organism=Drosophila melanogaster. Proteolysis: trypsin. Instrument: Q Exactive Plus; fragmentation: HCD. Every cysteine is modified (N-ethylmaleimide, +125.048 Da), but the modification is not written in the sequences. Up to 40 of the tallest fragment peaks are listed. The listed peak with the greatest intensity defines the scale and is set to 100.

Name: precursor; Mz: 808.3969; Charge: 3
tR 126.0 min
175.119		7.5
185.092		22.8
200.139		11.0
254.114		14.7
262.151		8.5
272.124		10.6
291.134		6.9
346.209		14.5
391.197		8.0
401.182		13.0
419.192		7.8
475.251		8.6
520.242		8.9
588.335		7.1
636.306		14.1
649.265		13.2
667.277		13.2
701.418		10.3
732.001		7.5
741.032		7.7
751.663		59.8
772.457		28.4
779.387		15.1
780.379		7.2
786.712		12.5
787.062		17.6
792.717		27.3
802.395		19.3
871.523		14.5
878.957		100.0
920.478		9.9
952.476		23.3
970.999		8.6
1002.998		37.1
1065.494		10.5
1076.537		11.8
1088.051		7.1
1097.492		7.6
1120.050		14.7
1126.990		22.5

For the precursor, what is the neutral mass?
The neutral mass is 2422.169 Da, from (m/z − 1.00728) × 3.

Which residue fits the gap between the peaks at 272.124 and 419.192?
The observed gap, 147.068, agrees with the residue mass of phenylalanine (F), 147.068.

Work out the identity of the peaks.
y3 = 346.209 | y4 = 475.251 | y5 = 588.335 | y6 = 701.418 | y7 = 772.457 | y8 = 871.523 | y17 2+ = 878.957 | y18 2+ = 952.476 | y19 2+ = 1002.998 | y20 2+ = 1076.537 | y21 2+ = 1120.050 | y22 3+ = 779.387 | b2 = 185.092 | b3 = 272.124 | b4 = 419.192 | b5 = 520.242 | b6 = 667.277 | y18-CH4SO 2+ = 920.478 | y19-CH4SO 2+ = 970.999 | y21-CH4SO 2+ = 1088.051 | b3-H2O = 254.114 | b4-H2O = 401.182 | b6-H2O = 649.265 | a4 = 391.197 | p-CH4SO 3+ = 787.062 | p-H2O 3+ = 802.395

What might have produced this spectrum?
SPSFTM(+15.99)PSNSGAEDKVALLEAQK [99%]